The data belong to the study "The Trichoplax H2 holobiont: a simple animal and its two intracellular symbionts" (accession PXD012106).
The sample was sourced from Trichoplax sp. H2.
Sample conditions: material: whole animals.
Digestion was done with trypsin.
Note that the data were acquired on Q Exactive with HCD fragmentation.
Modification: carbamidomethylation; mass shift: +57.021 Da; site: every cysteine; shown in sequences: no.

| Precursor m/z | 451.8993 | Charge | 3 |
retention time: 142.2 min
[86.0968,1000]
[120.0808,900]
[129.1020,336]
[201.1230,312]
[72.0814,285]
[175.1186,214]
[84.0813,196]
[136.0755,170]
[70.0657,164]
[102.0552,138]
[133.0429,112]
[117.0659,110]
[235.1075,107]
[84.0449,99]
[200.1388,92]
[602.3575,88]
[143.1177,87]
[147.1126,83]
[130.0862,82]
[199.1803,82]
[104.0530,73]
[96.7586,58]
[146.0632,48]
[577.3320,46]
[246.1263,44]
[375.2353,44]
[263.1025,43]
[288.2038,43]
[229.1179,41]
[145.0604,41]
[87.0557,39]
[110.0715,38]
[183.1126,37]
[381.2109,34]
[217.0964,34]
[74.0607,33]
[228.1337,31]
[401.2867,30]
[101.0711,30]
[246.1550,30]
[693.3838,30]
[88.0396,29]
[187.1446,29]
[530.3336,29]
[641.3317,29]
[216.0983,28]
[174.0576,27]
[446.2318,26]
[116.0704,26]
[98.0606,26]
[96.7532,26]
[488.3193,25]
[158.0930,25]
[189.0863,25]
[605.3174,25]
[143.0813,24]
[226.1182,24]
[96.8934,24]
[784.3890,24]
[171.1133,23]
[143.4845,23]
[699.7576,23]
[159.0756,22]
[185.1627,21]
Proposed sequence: SGCLDKYELLR
Match confidence: 99%
Alternative assignments: none close
Modified residues: only the fixed ones
Theoretical neutral mass: 1352.6758 Da
Precursor mass error: +0.2 ppm
Intensity explained: 37%
Bonds covered: 5 of 10
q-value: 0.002
Protein: EF-hand domain-containing family member C2 (TRIADDRAFT_56103, B3RTZ8)
Location: 646-656
Precursor neutral mass: 1352.676 Da
Annotated peaks: 84.0449 [immonium E-H2O], 84.0813 [immonium K-NH3], 86.0968 [immonium L/I], 88.0396 [immonium D], 102.0552 [immonium E], 117.0659 [a2], 133.0429 [immonium C(cam)], 136.0755 [immonium Y], 145.0604 [b2], 158.0930 [y1-NH3], 175.1186 [y1], 288.2038 [y2], 401.2867 [y3], 530.3336 [y4], 605.3174 [y9++]